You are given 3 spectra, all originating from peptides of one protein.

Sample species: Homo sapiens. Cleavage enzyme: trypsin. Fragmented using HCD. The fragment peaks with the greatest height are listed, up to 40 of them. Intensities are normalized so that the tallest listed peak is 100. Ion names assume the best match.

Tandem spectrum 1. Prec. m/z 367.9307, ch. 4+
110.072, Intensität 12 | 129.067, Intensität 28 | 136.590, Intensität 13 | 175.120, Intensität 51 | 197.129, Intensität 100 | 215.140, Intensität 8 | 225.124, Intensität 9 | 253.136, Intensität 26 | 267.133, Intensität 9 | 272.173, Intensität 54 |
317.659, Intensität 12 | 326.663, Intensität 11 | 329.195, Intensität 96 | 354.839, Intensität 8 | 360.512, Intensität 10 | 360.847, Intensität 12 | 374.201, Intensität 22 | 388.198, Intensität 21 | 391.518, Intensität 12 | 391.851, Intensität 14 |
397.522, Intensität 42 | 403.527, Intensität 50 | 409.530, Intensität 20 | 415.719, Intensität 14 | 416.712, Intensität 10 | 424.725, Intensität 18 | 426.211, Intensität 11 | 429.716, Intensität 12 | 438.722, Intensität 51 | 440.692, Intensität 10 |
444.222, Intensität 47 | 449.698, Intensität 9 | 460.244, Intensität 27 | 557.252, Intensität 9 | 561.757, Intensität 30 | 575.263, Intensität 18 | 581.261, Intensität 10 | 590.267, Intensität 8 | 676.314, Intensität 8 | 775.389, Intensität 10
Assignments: 175.120 y1 +R; 272.173 y2 +P; 136.590 y2^2; 329.195 y3 +G; 444.222 y4 +D; 575.263 y5 +M; 676.314 y6 +T; 409.530 y10^3; 426.211 y4-H2O; 557.252 y5-H2O; 225.124 b2-H2O; 775.389 b6-H2O; 388.198 b6-H2O^2; 438.722 b7-H2O^2; 561.757 b9-H2O^2; 590.267 b10-H2O^2; 215.140 a2; 110.072 imm. H
Candidate sequences: {"EIEQRHTMDGPR": 0.99}

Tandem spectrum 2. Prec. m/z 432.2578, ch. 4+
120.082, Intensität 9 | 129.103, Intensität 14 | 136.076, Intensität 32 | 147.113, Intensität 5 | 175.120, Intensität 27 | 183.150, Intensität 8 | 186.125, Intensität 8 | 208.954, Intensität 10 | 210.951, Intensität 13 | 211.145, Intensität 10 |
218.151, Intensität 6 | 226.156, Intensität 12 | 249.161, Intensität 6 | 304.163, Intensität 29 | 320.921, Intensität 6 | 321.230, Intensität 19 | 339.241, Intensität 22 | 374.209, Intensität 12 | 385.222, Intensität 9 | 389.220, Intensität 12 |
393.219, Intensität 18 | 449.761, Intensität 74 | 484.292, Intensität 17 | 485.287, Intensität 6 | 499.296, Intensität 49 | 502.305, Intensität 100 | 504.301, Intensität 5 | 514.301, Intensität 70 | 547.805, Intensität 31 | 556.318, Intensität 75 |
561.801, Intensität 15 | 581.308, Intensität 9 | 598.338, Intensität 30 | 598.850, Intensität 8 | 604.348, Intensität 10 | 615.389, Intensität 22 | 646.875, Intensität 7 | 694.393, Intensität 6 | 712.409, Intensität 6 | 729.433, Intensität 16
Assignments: 175.120 y1 +R; 304.163 y2 +E; 514.301 y4 +PI; 393.219 y6^2 +RD; 449.761 y7^2 +I; 499.296 y8^2 +V; 556.318 y9^2 +N; 694.393 y11^2 +YI; 226.156 b2 +KP; 339.241 b3 +I; 502.305 b4 +Y; 615.389 b5 +I; 729.433 b6 +N; 547.805 y9-NH3^2; 604.348 y10-NH3^2; 321.230 b3-H2O; 484.292 b4-H2O; 712.409 b6-NH3; 646.875 b11-NH3^2; 183.150 internal PI-CO; 211.145 internal PI; 374.209 internal PIY; 385.222 internal IRD; 136.076 imm. Y
Candidate sequences: {"KPIYINVIRDPIER": 0.99}

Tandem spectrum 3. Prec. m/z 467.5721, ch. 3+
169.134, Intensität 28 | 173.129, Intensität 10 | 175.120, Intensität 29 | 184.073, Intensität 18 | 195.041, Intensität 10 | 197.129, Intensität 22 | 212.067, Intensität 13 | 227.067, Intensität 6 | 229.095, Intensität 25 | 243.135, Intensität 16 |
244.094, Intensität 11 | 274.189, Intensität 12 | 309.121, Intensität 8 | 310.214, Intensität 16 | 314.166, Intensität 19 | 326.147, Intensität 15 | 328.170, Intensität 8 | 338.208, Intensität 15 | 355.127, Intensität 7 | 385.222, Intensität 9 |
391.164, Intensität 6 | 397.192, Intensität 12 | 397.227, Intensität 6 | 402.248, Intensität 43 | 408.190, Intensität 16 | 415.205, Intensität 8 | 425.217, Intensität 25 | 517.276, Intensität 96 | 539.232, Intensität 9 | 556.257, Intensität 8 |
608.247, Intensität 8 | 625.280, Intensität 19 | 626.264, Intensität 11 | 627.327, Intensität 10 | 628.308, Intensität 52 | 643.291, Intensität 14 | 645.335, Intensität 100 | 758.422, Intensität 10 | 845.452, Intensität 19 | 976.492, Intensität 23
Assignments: 175.120 y1 +R; 274.189 y2 +V; 402.248 y3 +Q; 517.276 y4 +D; 645.335 y5 +Q; 758.422 y6 +L; 845.452 y7 +S; 976.492 y8 +M; 229.095 b2 +NN; 326.147 b3 +P; 425.217 b4 +V; 556.257 b5 +M; 643.291 b6 +S; 385.222 y3-NH3; 627.327 y5-H2O; 628.308 y5-NH3; 314.166 y5-H2O^2; 212.067 b2-NH3; 309.121 b3-NH3; 408.190 b4-NH3; 539.232 b5-NH3; 625.280 b6-H2O; 626.264 b6-NH3; 169.134 internal PV-CO; 197.129 internal PV; 244.094 internal QD; 328.170 internal PVM; 415.205 internal PVMS
Candidate sequences: {"NNPVMSLQDQVR": 0.99}

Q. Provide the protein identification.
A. Heparan sulfate 2-O-sulfotransferase 1 (HS2ST1, Q7LGA3).

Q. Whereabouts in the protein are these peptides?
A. EIEQRHTMDGPR (52-63), NNPVMSLQDQVR (112-123), KPIYINVIRDPIER (156-169).

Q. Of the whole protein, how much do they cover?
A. Sequence coverage is 11% (38 of 356 residues).